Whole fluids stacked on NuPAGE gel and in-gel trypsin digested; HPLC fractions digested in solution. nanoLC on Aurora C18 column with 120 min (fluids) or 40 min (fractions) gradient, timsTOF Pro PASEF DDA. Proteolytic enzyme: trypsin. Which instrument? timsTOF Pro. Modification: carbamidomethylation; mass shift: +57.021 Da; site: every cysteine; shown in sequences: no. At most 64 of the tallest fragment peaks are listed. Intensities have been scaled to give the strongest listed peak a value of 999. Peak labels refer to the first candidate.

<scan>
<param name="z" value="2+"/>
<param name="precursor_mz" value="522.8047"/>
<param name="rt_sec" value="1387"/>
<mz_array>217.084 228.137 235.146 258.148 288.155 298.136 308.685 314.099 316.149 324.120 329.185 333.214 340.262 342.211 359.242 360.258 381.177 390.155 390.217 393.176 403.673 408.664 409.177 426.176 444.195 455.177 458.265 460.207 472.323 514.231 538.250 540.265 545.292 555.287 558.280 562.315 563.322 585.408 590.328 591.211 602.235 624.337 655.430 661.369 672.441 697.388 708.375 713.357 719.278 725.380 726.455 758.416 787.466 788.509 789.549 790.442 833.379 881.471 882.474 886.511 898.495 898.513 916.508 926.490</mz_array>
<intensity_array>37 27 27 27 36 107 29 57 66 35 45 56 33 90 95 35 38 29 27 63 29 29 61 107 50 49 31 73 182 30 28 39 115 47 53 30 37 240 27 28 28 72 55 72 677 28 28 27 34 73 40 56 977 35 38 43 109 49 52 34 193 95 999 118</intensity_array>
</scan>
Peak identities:
b2 258.148
internal DSL 316.149
internal LLL 340.262
y3-NH3 342.211
y3 359.242
b4 460.207
y4 472.323
y5 585.408
y6 672.441
y7 787.466
y8-H2O 898.495
y8 916.508
Peptide matches:
  KEDSLLLAR 50%
  KEDSLILAR 50%
These differ only by I and L, which have the same mass.